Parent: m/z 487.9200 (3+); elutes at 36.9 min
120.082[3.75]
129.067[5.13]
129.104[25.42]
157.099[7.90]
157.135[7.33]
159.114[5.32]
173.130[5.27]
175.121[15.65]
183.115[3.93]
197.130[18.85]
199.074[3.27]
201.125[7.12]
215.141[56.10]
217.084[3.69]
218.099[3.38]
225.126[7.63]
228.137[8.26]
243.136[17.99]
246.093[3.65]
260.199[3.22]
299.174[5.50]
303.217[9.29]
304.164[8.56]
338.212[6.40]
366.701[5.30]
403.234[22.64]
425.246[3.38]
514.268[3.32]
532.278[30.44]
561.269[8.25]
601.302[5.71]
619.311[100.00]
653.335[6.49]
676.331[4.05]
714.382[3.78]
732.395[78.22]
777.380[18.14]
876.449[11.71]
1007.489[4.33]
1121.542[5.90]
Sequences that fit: {"[Carbamyl]-IAMNKELSEVER": 0.99}
PTMs: carbamylation on the N-terminus
Precursor error: +6.0 ppm
Bond coverage: 8 of 11
Observed mass: 1460.738 Da
Peak identities: 129.104 is a_1+, 157.099 is b_1+, 173.130 is internal LS-CO, 175.121 is y_1+, 183.115 is internal LS-H2O, 199.074 is internal SE-H2O, 201.125 is internal LS, 215.141 is internal EL-CO, 217.084 is internal SE, 218.099 is internal MN-CO, 225.126 is internal EL-H2O, 228.137 is b_2+, 243.136 is internal EL, 246.093 is internal MN, 304.164 is y_2+, 366.701 is y_6++, 403.234 is y_3+, 514.268 is y_4-H2O+, 532.278 is y_4+, 601.302 is y_5-H2O+, 619.311 is y_5+, 653.335 is y_11++, 714.382 is y_6-H2O+, 732.395 is y_6+

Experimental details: Biological source: Homo sapiens. Fragmentation | HCD.